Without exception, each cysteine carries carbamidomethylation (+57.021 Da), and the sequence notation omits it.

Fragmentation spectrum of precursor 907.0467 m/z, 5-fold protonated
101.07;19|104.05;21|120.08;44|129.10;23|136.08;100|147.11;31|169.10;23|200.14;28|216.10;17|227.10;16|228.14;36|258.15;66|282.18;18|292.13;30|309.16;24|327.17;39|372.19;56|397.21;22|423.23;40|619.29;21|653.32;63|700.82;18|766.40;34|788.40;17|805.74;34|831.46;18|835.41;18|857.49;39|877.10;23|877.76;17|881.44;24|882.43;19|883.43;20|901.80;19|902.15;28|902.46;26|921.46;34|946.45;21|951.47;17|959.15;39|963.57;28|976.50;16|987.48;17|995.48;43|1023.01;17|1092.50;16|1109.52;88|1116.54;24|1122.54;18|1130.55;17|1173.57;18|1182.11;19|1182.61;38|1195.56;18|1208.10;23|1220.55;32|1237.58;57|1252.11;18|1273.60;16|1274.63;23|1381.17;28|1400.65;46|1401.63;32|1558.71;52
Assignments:
Imm-Q 101.07
Imm-M 104.05
Imm-F 120.08
y1-H2O 129.10
Imm-Y 136.08
y1 147.11
AK internal 200.14
SQ internal 216.10
PE internal 227.10
IN internal 228.14
b3 258.15
YQ internal 292.13
b4 372.19
y3 423.23
y10++ 619.29
y5 653.32
y11++ 700.82
y6 766.40
b22+++ 805.74
y7 881.44
b17++ 946.45
y8 995.48
y9 1109.52
b22++ 1208.10
y10-NH3 1220.55
y10 1237.58
b25++ 1381.17
y11 1400.65
y13 1558.71
Best candidate: SGINPFDSQEAKPYKNDPEILAMTNLVSAYQNNDITEFEK, high, 90%
PTMs: none | Chemical formula: C199H304N50O69S | Error: +9.6 ppm | Matched intensity: 58% | Protein: COP9 signalosome complex subunit 2 (COPS2, P61201) | Taxon: Homo sapiens | Order not fixed by the main ion series: S1-I3, P5-D17, P18-A22, M23-N25, L26-V27, S28-A29, T36-E37, F38-E39

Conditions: Source organism: Homo sapiens. Conditions of this sample: extract: whole proteome; method: triplex SILAC (light/medium/heavy), basic reversed-phase fractionation, Q Exactive; silac mix: light DMSO, medium lenalidomide 1 uM, heavy lenalidomide 10 uM; fraction: 15. Digestion of the proteins employed trypsin. The peptide ions were fragmented by HCD.